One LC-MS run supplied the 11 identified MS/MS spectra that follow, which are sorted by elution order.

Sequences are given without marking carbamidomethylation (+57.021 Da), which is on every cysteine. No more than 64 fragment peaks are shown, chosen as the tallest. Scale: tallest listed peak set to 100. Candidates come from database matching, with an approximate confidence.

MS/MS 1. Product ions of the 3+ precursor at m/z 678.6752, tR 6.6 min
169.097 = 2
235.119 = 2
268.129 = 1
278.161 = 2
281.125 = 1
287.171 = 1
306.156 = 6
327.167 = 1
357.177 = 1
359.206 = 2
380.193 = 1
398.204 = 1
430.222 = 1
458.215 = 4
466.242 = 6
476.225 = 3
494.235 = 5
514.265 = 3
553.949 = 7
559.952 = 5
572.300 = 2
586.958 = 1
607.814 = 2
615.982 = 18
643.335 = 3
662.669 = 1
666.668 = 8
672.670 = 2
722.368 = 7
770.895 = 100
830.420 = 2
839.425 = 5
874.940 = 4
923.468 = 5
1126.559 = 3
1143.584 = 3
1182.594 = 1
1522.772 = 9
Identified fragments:
y16++	770.895
y19+++	615.982
y16-H2O	1522.772
y15++	722.368
internal PAH	306.156
a5	466.242
b5	494.235
y17++	839.425
y19++	923.468
y18++	874.940
b5-H2O	476.225
y11-NH3	1126.559
y13++	643.335
y11	1143.584
parent-H2O+++	672.670
y11++	572.300
y3	359.206
internal HP	235.119
y8-NH3	830.420
internal PA	169.097
y12++	607.814
internal PSAAA	398.204
b4	357.177
y7-NH3++	380.193
internal PSAA	327.167
b3-H2O	268.129
Likeliest peptide: STPAHPSAAAPAQASSSRPSR
P(correct): 0.90

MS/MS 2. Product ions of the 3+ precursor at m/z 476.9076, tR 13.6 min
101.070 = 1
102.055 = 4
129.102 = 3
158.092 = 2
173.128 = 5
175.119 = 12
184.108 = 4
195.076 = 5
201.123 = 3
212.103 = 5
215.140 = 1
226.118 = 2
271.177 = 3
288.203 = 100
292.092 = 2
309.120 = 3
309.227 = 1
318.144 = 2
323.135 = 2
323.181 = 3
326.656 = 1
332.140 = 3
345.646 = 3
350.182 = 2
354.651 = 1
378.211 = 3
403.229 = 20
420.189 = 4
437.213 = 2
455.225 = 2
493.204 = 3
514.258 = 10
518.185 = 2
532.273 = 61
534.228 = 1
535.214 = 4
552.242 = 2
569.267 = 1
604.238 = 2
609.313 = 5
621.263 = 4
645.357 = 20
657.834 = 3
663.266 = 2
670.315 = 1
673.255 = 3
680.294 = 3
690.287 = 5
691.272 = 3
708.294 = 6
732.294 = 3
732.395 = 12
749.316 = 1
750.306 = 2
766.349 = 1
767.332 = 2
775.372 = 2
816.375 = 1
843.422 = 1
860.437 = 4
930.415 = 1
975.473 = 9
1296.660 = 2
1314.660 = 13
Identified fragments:
y2	288.203
y4	532.273
y5	645.357
y3	403.229
y11	1314.660
y1	175.119
y6	732.395
y4-H2O	514.258
y8	975.473
b2-NH3	195.076
b2	212.103
internal SL-CO	173.128
y10++	609.313
imm E	102.055
a2	184.108
y2-NH3	271.177
y11++	657.834
y5++	323.181
b3-NH3	309.120
b6-NH3	680.294
internal SL	201.123
y11-H2O	1296.660
b5-NH3	552.242
internal PNKD	455.225
b7-NH3	767.332
y1-NH3	158.092
b4-NH3	437.213
b5	569.267
y7-NH3	843.422
internal PNKDQS	670.315
b7-H2O	766.349
imm Q	101.070
Likeliest peptide: NPNKDQSLEDIR
P(correct): 0.99

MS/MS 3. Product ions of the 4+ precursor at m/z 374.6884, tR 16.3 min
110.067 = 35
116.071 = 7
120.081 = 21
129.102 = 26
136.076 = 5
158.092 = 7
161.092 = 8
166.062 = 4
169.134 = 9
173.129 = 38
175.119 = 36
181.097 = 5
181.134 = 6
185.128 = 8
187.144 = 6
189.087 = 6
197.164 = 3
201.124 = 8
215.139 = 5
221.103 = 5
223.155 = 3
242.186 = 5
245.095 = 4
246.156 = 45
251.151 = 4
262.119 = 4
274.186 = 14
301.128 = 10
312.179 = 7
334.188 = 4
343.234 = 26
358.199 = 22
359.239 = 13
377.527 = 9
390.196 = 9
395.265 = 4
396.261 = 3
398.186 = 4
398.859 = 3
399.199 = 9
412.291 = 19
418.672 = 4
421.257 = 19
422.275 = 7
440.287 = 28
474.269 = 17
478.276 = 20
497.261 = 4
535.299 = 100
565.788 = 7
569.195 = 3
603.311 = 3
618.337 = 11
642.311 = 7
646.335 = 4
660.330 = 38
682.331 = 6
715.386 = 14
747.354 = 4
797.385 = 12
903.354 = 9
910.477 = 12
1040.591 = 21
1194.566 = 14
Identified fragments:
y2	246.156
y6	660.330
y1	175.119
y4	474.269
y10	1194.566
y3	359.239
y7	797.385
y8	910.477
y7-H2O++	390.196
y7++	399.199
a2	161.092
y1-NH3	158.092
b2	189.087
internal LHM(+15.99)	398.186
y5	603.311
y10+++	398.859
Likeliest peptide: TSLHM(+15.99)IHGEDIAR
P(correct): 0.99
Likely interfering peptide: KITPM(+15.99)GGFVR (3+), giving b2 242.186, y2 274.186, b3 343.234, y3 421.257, b4 440.287, y4 478.276, y5 535.299, y6 682.331

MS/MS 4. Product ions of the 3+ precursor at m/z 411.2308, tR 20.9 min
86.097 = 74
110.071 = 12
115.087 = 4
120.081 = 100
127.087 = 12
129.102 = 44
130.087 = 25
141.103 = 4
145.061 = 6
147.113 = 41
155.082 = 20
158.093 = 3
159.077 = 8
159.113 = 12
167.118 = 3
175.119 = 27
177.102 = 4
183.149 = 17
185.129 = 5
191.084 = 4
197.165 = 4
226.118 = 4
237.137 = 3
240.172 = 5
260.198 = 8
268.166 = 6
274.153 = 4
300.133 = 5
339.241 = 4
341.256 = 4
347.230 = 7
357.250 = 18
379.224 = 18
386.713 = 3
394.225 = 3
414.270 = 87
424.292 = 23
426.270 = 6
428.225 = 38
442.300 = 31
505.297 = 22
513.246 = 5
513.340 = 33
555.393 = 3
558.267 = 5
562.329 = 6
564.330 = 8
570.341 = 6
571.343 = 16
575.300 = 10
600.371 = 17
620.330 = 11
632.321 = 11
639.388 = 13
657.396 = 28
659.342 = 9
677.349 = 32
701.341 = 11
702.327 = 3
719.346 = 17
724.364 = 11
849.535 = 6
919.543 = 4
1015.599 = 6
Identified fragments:
imm F	120.081
y4	414.270
imm L/I	86.097
y1-H2O	129.102
y1	147.113
b5	428.225
y5	513.340
y7	657.396
y1-NH3	130.087
internal GP	155.082
y3	357.250
y6	600.371
b8	719.346
y7-H2O	639.388
internal GP-CO	127.087
b7	632.321
b8-H2O	701.341
b6	575.300
y2	260.198
internal GPI	268.166
internal GS	145.061
b6-NH3	558.267
internal NAGG	300.133
b2-NH3	226.118
b4-H2O++	177.102
y3-H2O	339.241
b8-NH3	702.327
y8-NH3++	394.225
Likeliest peptide: KNAGGFGSVGPIK
P(correct): 0.99
Likely interfering peptide: KIVTLGDGTTVK (3+), giving b3 341.256, y3 347.230, b4 442.300, y5 505.297, y6 620.330, y7 677.349

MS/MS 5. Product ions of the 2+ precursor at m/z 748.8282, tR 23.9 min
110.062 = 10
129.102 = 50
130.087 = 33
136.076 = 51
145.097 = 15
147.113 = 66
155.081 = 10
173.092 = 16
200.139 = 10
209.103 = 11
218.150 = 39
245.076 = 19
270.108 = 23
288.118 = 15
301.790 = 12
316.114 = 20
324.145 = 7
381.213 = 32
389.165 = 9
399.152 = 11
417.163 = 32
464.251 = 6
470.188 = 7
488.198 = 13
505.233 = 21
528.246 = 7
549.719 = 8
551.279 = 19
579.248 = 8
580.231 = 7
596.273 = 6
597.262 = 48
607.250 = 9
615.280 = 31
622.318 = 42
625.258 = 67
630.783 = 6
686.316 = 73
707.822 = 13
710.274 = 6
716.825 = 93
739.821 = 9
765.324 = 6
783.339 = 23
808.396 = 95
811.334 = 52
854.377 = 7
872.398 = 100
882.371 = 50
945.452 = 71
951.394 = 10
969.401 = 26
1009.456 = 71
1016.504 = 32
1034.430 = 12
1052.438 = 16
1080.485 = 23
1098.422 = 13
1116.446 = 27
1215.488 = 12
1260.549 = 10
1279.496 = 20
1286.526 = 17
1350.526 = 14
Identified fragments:
y7	872.398
y7-CH4SO	808.396
parent-CH4SO++	716.825
y6	686.316
y8	1009.456
y8-CH4SO	945.452
b6	625.258
y1	147.113
b7	811.334
imm Y	136.076
y1-H2O	129.102
b8	882.371
y5-H2O	597.262
y6-CH4SO	622.318
y2	218.150
y1-NH3	130.087
y3	381.213
b4	417.163
y5	615.280
b10	1116.446
b9	969.401
y9	1080.485
b3-H2O	270.108
a7	783.339
y8++	505.233
b11	1279.496
internal DEA	316.114
y5-CH4SO	551.279
internal DE	245.076
b10-CH4SO	1052.438
b2	173.092
a2	145.097
b3	288.118
b12	1350.526
b10-H2O	1098.422
b5	488.198
internal AH	209.103
b4-H2O	399.152
b2-H2O	155.081
b9-H2O	951.394
y2-H2O	200.139
a4	389.165
parent-H2O++	739.821
b6-H2O	607.250
b10-H2O++	549.719
y4	528.246
y7-H2O	854.377
internal HW	324.145
b5-H2O	470.188
y10-H2O++	596.273
y4-CH4SO	464.251
Likeliest peptide: ATDEAHWASM(+15.99)YAK
P(correct): 0.99

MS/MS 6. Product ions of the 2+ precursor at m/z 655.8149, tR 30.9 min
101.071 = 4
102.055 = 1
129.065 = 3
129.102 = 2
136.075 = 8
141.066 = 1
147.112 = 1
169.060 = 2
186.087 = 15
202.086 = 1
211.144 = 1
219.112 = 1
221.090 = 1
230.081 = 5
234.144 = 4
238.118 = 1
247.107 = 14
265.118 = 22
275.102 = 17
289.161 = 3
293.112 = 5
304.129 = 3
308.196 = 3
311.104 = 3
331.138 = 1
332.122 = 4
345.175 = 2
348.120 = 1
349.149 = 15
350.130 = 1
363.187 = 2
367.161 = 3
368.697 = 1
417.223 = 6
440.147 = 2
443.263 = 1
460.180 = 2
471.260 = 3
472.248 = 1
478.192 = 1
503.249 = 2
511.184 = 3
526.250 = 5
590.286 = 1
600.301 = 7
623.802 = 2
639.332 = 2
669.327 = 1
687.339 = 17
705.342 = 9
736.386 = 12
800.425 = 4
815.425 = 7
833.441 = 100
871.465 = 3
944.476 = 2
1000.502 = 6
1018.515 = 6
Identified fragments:
y7	833.441
a2	265.118
b2-H2O	275.102
internal YGQ	349.149
internal GQ	186.087
y6	736.386
imm Y	136.075
internal PPLYE	600.301
y7-H2O	815.425
y7++	417.223
y9-H2O	1000.502
y9	1018.515
y4	526.250
b2	293.112
y2	234.144
imm Q	101.071
b3-H2O	332.122
internal PPLY	471.260
internal PPL	308.196
y5	639.332
y3	363.187
b4-H2O	460.180
y1-H2O	129.102
y8-NH3	944.476
y3-H2O	345.175
internal PLYE	503.249
y6++	368.697
internal YG	221.090
y1	147.112
b3	350.130
internal PL	211.144
a1	102.055
b4	478.192
y8-H2O++	472.248
Likeliest peptide: EYGQPPLYESK
P(correct): 0.99
Likely interfering peptide: YM(+15.99)EALPVSDGGR (2+), giving y3 289.161, b2 311.104, b3 440.147, b4 511.184, y6 590.286, y7 687.339, y8 800.425, y9 871.465

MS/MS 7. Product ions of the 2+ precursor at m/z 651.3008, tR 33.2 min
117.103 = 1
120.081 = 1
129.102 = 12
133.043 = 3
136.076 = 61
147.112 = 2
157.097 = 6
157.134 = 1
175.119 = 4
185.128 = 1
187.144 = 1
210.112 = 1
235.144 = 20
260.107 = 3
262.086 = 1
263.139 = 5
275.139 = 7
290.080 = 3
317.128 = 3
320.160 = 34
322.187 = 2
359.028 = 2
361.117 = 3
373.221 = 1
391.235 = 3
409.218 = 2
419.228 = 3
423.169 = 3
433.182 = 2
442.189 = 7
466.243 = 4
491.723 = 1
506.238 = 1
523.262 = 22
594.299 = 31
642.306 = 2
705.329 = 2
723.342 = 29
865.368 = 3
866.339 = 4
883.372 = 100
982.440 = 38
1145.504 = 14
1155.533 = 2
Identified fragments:
y8	883.372
imm Y	136.076
y9	982.440
b3	320.160
y6	594.299
y7	723.342
y5	523.262
internal VY-CO	235.144
y10	1145.504
a2	129.102
y8++	442.189
b2	157.097
internal VY	263.139
y1	175.119
y4	466.243
y8-NH3	866.339
b4	419.228
imm C(cam)	133.043
internal CE	290.080
internal YVC	423.169
internal CEA	361.117
y8-H2O	865.368
internal VC	260.107
a4	391.235
y3	409.218
y7-H2O	705.329
y2	322.187
y8-H2O++	433.182
imm F	120.081
y5-NH3	506.238
internal CE-CO	262.086
y9++	491.723
Likeliest peptide: GVYVCEAGGSFR
P(correct): 0.99

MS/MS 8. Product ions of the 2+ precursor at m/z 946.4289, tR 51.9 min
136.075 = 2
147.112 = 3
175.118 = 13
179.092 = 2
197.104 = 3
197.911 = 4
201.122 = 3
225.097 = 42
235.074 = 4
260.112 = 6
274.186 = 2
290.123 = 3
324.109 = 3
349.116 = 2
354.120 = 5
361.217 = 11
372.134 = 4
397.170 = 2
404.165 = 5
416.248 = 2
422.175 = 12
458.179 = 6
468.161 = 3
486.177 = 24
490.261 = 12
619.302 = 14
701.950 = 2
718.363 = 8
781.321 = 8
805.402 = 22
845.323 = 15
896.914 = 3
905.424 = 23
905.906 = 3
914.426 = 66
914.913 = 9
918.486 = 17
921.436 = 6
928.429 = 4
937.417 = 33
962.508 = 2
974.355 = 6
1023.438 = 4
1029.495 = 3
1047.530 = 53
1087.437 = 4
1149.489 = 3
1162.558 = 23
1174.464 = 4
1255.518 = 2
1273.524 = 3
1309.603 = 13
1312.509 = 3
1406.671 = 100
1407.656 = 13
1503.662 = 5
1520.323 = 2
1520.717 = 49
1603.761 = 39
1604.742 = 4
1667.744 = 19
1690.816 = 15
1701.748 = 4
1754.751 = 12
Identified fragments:
y12	1406.671
parent-CH4SO++	914.426
y9	1047.530
y13	1520.717
b2	225.097
y14-CH4SO	1603.761
parent-H2O++	937.417
b4	486.177
y10	1162.558
y7	805.402
y14	1667.744
y8	918.486
b7	845.323
y5	619.302
y1	175.118
y11	1309.603
y4	490.261
b4-CH4SO	422.175
y3	361.217
y6	718.363
b7-CH4SO	781.321
a4	458.179
b8	974.355
b3-H2O	354.120
b10	1174.464
b3	372.134
internal SM(+15.99)	235.074
b9	1087.437
b4-H2O	468.161
a2	197.104
internal LS	201.122
y2	274.186
internal SM(+15.99)N	349.116
b11-H2O	1255.518
Likeliest peptide: HSM(+15.99)NPFDELSVEESVR
P(correct): 0.99

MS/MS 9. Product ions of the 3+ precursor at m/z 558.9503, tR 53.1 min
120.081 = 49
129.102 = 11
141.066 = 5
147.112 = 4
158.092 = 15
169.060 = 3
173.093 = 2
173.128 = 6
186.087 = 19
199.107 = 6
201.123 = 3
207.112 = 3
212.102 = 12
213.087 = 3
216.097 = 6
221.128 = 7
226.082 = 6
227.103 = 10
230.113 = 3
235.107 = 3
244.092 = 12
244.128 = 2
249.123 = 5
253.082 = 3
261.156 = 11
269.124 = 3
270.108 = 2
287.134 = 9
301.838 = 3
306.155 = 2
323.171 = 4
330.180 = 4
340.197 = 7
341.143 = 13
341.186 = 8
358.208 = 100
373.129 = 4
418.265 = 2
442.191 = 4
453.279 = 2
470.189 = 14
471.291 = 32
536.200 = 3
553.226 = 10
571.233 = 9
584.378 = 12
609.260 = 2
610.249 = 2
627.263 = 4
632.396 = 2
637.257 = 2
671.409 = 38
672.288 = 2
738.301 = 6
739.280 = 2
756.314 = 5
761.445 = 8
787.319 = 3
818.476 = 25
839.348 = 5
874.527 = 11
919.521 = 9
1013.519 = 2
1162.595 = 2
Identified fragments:
y3	358.208
imm F	120.081
y6	671.409
y4	471.291
y7	818.476
b2	186.087
a2	158.092
internal PENE	470.189
internal PEN	341.143
internal EN	244.092
internal PN	212.102
y5	584.378
y1-H2O	129.102
y2	261.156
internal PE	227.103
internal PENET	571.233
y8	919.521
b3	287.134
internal TF-CO	221.128
y3-H2O	340.197
internal SI-CO	173.128
b7-H2O	738.301
internal EN-H2O	226.082
internal EN-CO	216.097
internal TP	199.107
b7	756.314
b8-H2O	839.348
internal TF	249.123
y1	147.112
internal TPEN	442.191
internal SI	201.123
b2-NH3	169.060
internal FS-CO	207.112
internal FS	235.107
b3-H2O	269.124
internal AT	173.093
y4-H2O	453.279
y10	1162.595
b6-NH3	610.249
y2-NH3	244.128
b7-NH3	739.280
b6-H2O	609.260
b3-NH3	270.108
Likeliest peptide: NATPENETFSILPNK
P(correct): 0.99

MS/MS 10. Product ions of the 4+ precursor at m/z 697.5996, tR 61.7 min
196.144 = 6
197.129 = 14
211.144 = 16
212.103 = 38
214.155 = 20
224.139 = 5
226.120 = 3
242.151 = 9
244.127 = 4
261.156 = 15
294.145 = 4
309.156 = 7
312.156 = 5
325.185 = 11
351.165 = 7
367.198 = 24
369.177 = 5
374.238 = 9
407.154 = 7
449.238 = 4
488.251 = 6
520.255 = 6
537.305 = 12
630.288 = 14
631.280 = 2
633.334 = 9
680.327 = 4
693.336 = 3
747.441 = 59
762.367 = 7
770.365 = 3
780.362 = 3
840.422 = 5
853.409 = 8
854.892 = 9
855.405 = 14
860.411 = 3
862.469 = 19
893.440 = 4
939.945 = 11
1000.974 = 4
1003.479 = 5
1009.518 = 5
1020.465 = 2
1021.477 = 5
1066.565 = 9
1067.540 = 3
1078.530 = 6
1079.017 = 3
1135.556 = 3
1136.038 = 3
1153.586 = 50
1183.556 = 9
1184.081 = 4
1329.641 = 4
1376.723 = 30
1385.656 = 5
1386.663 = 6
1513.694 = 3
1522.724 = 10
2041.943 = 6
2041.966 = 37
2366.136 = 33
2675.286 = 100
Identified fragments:
b21++	1153.586
y18	2041.966
y21	2366.136
y3	367.198
b2	211.144
y17++	939.945
internal PNL	325.185
y13	1522.724
y15++	854.892
b6	633.334
y21++	1183.556
internal PPN	309.156
y12 M+1	1386.663
internal PNLY	488.251
y12	1385.656
y18++	1021.477
y6	680.327
y12++	693.336
Likeliest peptide: LPPNPNLYGLGEHSDSFRLPTDGYK
P(correct): 0.90
Likely interfering peptide: QLSGFDPLYINK (2+), giving b2 242.151, y2 261.156, y3 374.238, y4 537.305, y6 747.441, y7 862.469

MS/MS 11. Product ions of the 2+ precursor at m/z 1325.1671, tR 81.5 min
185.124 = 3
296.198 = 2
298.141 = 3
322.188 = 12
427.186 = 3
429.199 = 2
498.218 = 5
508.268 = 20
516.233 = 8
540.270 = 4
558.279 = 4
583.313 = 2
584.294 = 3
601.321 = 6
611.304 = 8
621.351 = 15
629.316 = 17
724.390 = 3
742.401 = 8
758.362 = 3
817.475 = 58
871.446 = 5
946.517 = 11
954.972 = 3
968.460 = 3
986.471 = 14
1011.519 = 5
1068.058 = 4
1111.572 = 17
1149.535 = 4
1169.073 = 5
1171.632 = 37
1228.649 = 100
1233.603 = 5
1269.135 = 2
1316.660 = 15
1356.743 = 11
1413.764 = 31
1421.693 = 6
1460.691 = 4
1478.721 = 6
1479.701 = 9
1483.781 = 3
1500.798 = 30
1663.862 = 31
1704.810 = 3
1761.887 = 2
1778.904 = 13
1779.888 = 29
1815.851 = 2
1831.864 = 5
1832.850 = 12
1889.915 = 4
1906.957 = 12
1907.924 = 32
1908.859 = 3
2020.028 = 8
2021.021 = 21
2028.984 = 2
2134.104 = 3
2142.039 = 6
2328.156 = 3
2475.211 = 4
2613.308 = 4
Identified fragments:
y10	1228.649
y6	817.475
y9	1171.632
y16	1907.924
y14	1663.862
y12	1413.764
y13	1500.798
y17	2021.021
y3	508.268
b6	629.316
parent-NH3++	1316.660
y4	621.351
b9	986.471
y15	1778.904
y2	322.188
b17	1832.850
y11	1356.743
y7	946.517
b5	516.233
b7	742.401
b6-H2O	611.304
a6	601.321
b13	1421.693
b14	1478.721
b5-H2O	498.218
b8	871.446
y16-H2O	1889.915
b14-H2O	1460.691
b10	1149.535
b22	2475.211
b7-H2O	724.390
y18	2134.104
b9-H2O	968.460
y13-NH3	1483.781
b21	2328.156
b17-NH3	1815.851
b19	2028.984
b4	429.199
Likeliest peptide: LAEDSLLEDYSGKGPQEPVLWFR
P(correct): 0.99

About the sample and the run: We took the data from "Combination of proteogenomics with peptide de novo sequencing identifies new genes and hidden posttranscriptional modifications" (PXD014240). Sample origin: Sordaria macrospora. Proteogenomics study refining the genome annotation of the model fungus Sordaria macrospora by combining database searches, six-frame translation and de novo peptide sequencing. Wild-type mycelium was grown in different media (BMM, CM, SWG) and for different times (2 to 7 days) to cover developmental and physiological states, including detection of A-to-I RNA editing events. Sample conditions: strain: R19027 (wild type); genotype: wild type; genome: PRJNA391581; material: mycelium; time: 7 days; medium: BMM liquid medium; method: trypsin digestion, pH 8. The protease used was trypsin.